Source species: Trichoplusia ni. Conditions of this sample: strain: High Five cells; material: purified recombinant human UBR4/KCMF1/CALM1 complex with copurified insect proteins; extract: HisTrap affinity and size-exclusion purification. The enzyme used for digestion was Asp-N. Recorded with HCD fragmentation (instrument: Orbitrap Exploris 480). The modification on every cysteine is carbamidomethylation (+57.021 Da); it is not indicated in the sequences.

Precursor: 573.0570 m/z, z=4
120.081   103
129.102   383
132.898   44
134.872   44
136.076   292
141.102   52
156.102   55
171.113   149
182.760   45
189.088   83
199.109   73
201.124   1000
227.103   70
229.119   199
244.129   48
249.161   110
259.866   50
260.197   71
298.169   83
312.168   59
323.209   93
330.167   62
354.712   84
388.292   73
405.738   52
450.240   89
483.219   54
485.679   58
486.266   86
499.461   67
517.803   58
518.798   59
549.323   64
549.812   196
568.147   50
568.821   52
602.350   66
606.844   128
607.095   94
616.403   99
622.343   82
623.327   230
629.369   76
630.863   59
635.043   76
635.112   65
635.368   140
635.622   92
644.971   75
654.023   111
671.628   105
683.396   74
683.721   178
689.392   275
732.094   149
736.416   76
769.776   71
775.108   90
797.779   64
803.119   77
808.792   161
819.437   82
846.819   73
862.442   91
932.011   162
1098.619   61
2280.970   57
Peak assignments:
260.197  y2
388.292  y3
616.403  y5
1098.619  y9
549.812  y9(2+)
819.437  y14(2+)
932.011  y16(2+)
654.023  y17(3+)
229.119  b2
330.167  b3
201.124  a2
323.209  internal PPK
483.219  internal PEQQ
120.081  imm(F)
Peptide call: DITPPKFTFGSPEQQIDKKL (90%)
Chemical formula: C105H165N25O32; Share of listed intensity explained: 32%; Backbone bonds with an ion: 8 of 19; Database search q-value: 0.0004; From protein: Nuclear pore complex protein Nup153 (LOC113506133, A0A7E5WVF1); Location: 464-483; Measured neutral mass: 2288.199 Da; Order taken from the database: D1-I2, P5-K6, F7-S11, P12-Q15, I16-D17, K19-L20